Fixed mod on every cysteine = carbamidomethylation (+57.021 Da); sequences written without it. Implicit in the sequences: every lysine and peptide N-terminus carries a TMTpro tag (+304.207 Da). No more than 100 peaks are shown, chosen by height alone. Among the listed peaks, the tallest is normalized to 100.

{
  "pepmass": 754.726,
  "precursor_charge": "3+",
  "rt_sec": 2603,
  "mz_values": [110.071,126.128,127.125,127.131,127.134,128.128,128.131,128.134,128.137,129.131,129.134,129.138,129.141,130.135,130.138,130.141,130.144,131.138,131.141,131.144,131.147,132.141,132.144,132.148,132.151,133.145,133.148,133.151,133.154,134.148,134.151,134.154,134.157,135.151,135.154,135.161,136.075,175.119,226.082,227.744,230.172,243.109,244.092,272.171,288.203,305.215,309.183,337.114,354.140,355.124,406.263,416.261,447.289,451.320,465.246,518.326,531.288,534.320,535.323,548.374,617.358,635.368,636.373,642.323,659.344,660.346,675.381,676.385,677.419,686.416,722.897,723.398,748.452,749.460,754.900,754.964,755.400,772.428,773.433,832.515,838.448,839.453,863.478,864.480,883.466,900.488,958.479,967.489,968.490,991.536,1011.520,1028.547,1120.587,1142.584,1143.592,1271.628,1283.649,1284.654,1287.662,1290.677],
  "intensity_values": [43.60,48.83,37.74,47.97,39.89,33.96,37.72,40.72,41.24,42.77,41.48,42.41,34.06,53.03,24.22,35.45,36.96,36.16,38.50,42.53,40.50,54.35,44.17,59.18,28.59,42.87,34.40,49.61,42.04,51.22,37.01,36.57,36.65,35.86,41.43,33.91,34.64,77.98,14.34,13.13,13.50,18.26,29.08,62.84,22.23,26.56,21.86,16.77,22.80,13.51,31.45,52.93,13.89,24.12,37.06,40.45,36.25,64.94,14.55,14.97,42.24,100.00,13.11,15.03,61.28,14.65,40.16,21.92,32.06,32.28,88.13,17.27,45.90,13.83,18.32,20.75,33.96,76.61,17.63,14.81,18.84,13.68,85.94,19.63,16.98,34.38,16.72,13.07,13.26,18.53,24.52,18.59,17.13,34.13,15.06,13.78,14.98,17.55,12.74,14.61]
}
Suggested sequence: TQTLDQENQQLQDQLR (confident, 99%)
Calculated monoisotopic mass: 2261.1572 Da; Intensity explained: 75%; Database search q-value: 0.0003; Taxon: Homo sapiens; Measured neutral mass: 2261.156 Da
Fragment matches: reporter (126.128) | reporter (127.125) | reporter (127.131) | reporter (127.134) | reporter (128.128) | reporter (128.131) | reporter (128.134) | reporter (128.137) | reporter (129.131) | reporter (129.134) | reporter (129.138) | reporter (129.141) | reporter (130.135) | reporter (130.138) | reporter (130.141) | reporter (130.144) | reporter (131.138) | reporter (131.141) | reporter (131.144) | reporter (131.147) | reporter (132.141) | reporter (132.144) | reporter (132.148) | reporter (132.151) | reporter (133.145) | reporter (133.148) | reporter (133.151) | reporter (133.154) | reporter (134.148) | reporter (134.151) | reporter (134.154) | reporter (134.157) | reporter (135.151) | reporter (135.154) | reporter (135.161) | y(1) (175.119) | int NQ (243.109) | int DQ (244.092) | y(2) (288.203) | whole tag (305.215) | b(1) (406.263) | y(3) (416.261) | y(4) (531.288) | b(2) (534.320) | b(2) 13C (535.323) | b(3)-H2O (617.358) | b(3) (635.368) | b(3) 13C (636.373) | y(5)-NH3 (642.323) | y(5) (659.344) | y(5) 13C (660.346) | b(4) (748.452) | b(4) 13C (749.460) | y(6) (772.428) | y(6) 13C (773.433) | b(5) (863.478) | b(5) 13C (864.480) | y(7)-NH3 (883.466) | y(7) (900.488) | b(6) (991.536) | y(8)-NH3 (1011.520) | y(8) (1028.547) | b(7) (1120.587) | y(9) (1142.584) | y(9) 13C (1143.592) | y(10) (1271.628)

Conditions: Derived from Homo sapiens. Cell lysis in 8 M urea/EPPS, reduction (TCEP), alkylation (iodoacetamide), chloroform-methanol precipitation, Lys-C/trypsin digestion, TMTpro/TMTproD labelling with bridge channel, pooling, Sep-Pak desalting; Orbitrap Exploris 480 / Eclipse LC-MS/MS. Recorded for this sample: material: cells. Proteolysis: trypsin. Fragmentation was carried out by HCD.